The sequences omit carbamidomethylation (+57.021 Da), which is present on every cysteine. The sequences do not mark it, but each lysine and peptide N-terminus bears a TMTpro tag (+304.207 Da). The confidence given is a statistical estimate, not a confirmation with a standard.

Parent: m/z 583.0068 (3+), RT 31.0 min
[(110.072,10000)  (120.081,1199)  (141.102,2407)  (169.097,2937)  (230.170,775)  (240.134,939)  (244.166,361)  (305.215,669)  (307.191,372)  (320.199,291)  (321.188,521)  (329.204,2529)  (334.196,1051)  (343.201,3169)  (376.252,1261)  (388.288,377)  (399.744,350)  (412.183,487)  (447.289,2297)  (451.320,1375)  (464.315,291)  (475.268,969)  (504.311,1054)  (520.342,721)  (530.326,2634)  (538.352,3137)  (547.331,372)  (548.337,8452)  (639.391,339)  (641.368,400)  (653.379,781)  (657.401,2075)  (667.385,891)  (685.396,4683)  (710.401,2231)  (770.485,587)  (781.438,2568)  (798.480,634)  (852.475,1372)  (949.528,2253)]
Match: AATHIPAAGDSK - 0.99
Mods: only the fixed ones | Formula: C64[13C]14H129N17[15N]4O23 | Mass error: +3.7 ppm | Explained intensity: 87% | Protein: Band 4.1-like protein 5 (EPB41L5, Q9HCM4) | Position in protein: 29-40 | Taxon: Homo sapiens | Observed mass: 1745.999 Da
Fragment annotation: imm H at 110.072 | PA-CO internal at 141.102 | PA internal at 169.097 | PAA internal at 240.134 | intact tag at 305.215 | b4-H2O++ at 334.196 | b4++ at 343.201 | b1 at 376.252 | b5++ at 399.744 | PAAGD internal at 412.183 | b2 at 447.289 | y1 at 451.320 | y7++ at 475.268 | a3 at 520.342 | b3-H2O at 530.326 | y2 at 538.352 | b3 at 548.337 | y3 at 653.379 | a4 at 657.401 | b4-H2O at 667.385 | b4 at 685.396 | y4 at 710.401 | a5 at 770.485 | y5 at 781.438 | b5 at 798.480 | y6 at 852.475 | y7 at 949.528

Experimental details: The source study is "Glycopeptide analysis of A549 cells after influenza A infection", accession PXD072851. Conditions of this sample: organism: Homo sapiens; influenza A virus; strain: A549; material: cells; fraction: F14. The protein sample was treated with trypsin for digestion. Fragmentation technique: HCD.